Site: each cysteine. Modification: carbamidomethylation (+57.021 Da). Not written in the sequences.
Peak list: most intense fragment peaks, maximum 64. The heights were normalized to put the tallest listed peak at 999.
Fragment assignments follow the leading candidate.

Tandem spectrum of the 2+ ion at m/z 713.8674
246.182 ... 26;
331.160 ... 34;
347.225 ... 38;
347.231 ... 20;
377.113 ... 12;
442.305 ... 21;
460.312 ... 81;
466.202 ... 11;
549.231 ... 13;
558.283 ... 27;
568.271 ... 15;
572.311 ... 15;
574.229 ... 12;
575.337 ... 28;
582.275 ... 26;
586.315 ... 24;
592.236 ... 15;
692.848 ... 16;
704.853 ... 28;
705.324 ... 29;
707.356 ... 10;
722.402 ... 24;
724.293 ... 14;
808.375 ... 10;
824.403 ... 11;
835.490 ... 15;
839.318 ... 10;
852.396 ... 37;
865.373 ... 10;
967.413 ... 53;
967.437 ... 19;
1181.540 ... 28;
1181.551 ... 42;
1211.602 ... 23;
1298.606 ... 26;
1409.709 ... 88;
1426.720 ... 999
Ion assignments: none made
Sequence: no confident match
Neutral mass: 1425.720 Da

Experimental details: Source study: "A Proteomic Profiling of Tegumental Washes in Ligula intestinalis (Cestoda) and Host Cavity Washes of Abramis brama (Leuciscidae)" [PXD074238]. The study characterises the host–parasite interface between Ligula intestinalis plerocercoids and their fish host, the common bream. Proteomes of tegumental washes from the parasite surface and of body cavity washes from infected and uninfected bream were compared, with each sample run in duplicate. Washes in PBS with protease inhibitors; SDS lysis, TCEP reduction, chloroacetamide alkylation, S-Trap trypsin digestion; nano-LC on Aurora C18 column, 70-min gradient; timsTOF Pro positive-mode DDA-PASEF. Protease: trypsin. Data were collected on timsTOF Pro.